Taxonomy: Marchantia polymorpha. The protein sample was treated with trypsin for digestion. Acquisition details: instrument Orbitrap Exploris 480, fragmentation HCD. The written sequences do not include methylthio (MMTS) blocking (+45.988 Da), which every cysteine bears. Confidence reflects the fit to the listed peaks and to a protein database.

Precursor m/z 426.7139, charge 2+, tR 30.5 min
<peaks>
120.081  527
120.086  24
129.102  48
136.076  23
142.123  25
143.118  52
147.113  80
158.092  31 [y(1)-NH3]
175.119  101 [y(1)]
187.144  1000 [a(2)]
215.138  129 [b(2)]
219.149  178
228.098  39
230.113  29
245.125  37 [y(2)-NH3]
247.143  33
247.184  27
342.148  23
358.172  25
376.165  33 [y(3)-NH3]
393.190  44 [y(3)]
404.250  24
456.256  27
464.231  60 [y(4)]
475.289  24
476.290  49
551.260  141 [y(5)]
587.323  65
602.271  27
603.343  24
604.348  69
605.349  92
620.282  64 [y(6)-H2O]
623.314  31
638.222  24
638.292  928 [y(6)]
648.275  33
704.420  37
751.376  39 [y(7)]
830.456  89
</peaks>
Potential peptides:
- TLSSAMSR (firm, 99%)
Molecular formula: C33H61N11O13S
Calculated monoisotopic mass: 851.4171 Da
Matched intensity: 60%
Backbone bonds with an ion: 6 of 7
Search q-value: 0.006
Protein: Calcium-transporting ATPase (AXG93_4492s1310, A0A176W5D5)
Protein positions: 1073-1080
Protein's organism: Marchantia polymorpha
Observed mass: 851.413 Da
Residues the ladder does not order: M6-S7